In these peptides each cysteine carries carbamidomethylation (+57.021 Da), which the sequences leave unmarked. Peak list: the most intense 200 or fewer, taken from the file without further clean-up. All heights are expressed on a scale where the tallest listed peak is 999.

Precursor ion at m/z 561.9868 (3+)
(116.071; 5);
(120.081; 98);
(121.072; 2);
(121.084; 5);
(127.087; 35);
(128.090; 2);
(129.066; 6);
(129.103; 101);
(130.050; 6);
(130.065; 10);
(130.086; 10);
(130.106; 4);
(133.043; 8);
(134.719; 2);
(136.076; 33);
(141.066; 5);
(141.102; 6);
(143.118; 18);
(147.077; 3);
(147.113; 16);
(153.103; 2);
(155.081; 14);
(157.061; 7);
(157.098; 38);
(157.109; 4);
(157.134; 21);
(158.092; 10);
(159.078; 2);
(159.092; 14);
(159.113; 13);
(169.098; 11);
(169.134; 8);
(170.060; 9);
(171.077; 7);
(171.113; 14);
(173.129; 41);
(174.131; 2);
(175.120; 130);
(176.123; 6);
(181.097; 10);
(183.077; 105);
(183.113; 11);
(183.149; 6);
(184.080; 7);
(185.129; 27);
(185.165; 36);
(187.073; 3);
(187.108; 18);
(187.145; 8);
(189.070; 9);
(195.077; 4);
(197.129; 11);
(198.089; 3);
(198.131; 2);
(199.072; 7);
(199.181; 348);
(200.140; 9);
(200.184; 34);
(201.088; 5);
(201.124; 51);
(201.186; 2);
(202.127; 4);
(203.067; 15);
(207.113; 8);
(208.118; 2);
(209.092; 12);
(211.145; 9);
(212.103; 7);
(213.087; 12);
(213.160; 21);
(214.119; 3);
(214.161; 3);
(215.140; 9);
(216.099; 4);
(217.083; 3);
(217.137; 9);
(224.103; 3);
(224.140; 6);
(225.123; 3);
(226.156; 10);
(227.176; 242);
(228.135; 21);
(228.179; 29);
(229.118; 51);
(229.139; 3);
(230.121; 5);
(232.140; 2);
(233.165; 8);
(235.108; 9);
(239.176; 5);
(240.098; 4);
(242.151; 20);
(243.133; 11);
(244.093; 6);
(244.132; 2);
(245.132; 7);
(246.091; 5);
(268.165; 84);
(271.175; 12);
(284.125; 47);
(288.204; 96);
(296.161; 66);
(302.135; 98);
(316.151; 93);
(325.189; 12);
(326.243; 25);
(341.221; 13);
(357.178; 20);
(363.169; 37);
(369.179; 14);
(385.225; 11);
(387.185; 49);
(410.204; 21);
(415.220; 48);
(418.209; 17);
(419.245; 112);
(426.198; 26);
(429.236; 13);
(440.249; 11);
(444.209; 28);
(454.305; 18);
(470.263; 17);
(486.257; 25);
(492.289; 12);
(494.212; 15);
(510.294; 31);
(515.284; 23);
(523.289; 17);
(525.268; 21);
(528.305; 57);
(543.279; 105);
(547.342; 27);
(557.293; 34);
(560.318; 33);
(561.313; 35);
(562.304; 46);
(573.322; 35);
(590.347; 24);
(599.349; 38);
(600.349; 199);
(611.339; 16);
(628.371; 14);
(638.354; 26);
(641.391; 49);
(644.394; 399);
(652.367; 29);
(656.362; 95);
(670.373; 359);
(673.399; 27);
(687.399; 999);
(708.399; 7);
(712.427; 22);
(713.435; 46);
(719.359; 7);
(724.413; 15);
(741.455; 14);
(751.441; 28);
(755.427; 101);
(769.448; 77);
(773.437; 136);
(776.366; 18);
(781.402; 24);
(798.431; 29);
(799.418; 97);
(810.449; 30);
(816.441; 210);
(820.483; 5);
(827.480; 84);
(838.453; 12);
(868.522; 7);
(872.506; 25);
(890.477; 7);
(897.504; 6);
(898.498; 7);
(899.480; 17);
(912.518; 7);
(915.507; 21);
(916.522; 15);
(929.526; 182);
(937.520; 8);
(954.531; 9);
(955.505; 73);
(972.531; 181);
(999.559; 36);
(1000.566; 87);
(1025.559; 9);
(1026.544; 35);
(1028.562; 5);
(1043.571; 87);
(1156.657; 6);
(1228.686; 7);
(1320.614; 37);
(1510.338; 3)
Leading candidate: LLVSDLAGVEPK(+43.01)MLR (confidence 0.90)
PTMs: carbamylation on K12; Chemical formula: C74H130N20O22S; Theoretical neutral mass: 1682.9389 Da; Bonds covered: 12 of 14; Measured neutral mass: 1682.939 Da; Stretches of unproven order: S4-D5
Peak assignments:
m/z 129.066: AG internal
m/z 129.103: GV-CO internal
m/z 157.098: GV internal
m/z 157.109: y1-H2O
m/z 157.134: LA-CO internal
m/z 158.092: y1-NH3
m/z 159.113: VS-CO internal
m/z 169.098: VS-H2O internal
m/z 175.120: y1
m/z 176.123: y1+i
m/z 185.129: LA internal
m/z 185.165: LV-CO internal
m/z 187.108: VS internal
m/z 199.181: a2
m/z 200.184: a2+i
m/z 201.124: DL-CO internal
m/z 201.186: a2+2i
m/z 202.127: DL-CO internal+i
m/z 203.067: SD internal
m/z 213.160: LV internal
m/z 214.161: LV internal+i
m/z 217.137: ML-CO internal
m/z 227.176: b2
m/z 228.135: AGV internal
m/z 228.179: b2+i
m/z 229.118: DL internal
m/z 229.139: AGV internal+i
m/z 230.121: DL internal+i
m/z 242.151: LAG internal
m/z 245.132: ML internal
m/z 271.175: y2-NH3
m/z 284.125: VSD-H2O internal
m/z 288.204: y2
m/z 302.135: VSD internal
m/z 316.151: SDL internal
m/z 326.243: b3
m/z 341.221: LAGV internal
m/z 357.178: DLAG internal
m/z 387.185: SDLA internal
m/z 415.220: LVSD internal
m/z 419.245: y3
m/z 510.294: b5-H2O
m/z 528.305: b5
m/z 573.322: y4-NH3
m/z 590.347: y4
m/z 641.391: b6
m/z 670.373: y5-NH3
m/z 687.399: y5
m/z 712.427: b7
m/z 741.455: a8
m/z 751.441: b8-H2O
m/z 755.427: b14(2+)
m/z 769.448: b8
m/z 798.431: y6-H2O
m/z 799.418: y6-NH3
m/z 816.441: y6
m/z 868.522: b9
m/z 897.504: y7-H2O
m/z 915.507: y7
m/z 955.505: y8-NH3
m/z 972.531: y8
m/z 1025.559: y9-H2O
m/z 1026.544: y9-NH3
m/z 1043.571: y9
m/z 1156.657: y10

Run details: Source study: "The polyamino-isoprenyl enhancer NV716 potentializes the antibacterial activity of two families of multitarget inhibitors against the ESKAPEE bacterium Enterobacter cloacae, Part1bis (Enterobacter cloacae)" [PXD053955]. Sample origin: Enterobacter cloacae. Sample conditions: strain: ATCC 23355; material: cell lysate; extract: streptavidin enrichment of click-labelled proteins. Enzymatic digestion was performed using trypsin. Data were collected on Q Exactive Plus. The software merged each recognised isotope cluster into one peak at charge 1.